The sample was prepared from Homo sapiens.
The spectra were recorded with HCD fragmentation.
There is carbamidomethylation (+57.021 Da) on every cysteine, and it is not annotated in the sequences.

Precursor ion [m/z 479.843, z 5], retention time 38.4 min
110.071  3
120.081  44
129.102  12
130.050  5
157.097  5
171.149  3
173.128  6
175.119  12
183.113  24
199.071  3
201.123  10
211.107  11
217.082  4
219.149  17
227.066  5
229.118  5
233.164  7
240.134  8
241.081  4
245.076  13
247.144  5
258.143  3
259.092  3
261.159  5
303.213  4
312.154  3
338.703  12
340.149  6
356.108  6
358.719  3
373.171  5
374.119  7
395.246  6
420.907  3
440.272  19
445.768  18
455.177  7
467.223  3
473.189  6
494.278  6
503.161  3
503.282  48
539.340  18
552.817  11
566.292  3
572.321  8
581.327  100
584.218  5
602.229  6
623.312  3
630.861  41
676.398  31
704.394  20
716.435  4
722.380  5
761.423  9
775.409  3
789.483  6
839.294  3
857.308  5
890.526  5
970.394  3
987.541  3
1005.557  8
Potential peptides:
- EVEDEEGSLFVGVDTIHVHKR, probability 99%
Bonds covered: 15 of 20; Species: Homo sapiens; Measured neutral mass: 2394.179 Da
What each peak is:
110.071: imm H
120.081: imm F
129.102: internal VG-CO
157.097: internal VG
175.119: y1
199.071: internal DT-H2O
201.123: a2
211.107: b2-H2O
217.082: internal DT
219.149: internal FV-CO
227.066: internal ED-H2O
229.118: b2
233.164: internal LF-CO
240.134: internal GSL-H2O
241.081: internal EE-H2O
245.076: internal ED
247.144: internal FV
258.143: internal GSL
259.092: internal EE
261.159: internal LF
303.213: y2
338.703: y5++
340.149: b3-H2O
356.108: internal EDE-H2O
373.171: internal GVDT
374.119: internal EDE
395.246: y6++
420.907: y11+++
440.272: y3
445.768: y7++
455.177: b4-H2O
467.223: internal DTIH
473.189: b4
494.278: y8-H2O++
503.161: internal EDEE
503.282: y8++
539.340: y4
552.817: y9++
572.321: y10-H2O++
581.327: y10++
584.218: b5-H2O
602.229: b5
630.861: y11++
676.398: y5
704.394: y12++
789.483: y6
857.308: b8-H2O
890.526: y7
970.394: b9-H2O
987.541: y8-H2O
1005.557: y8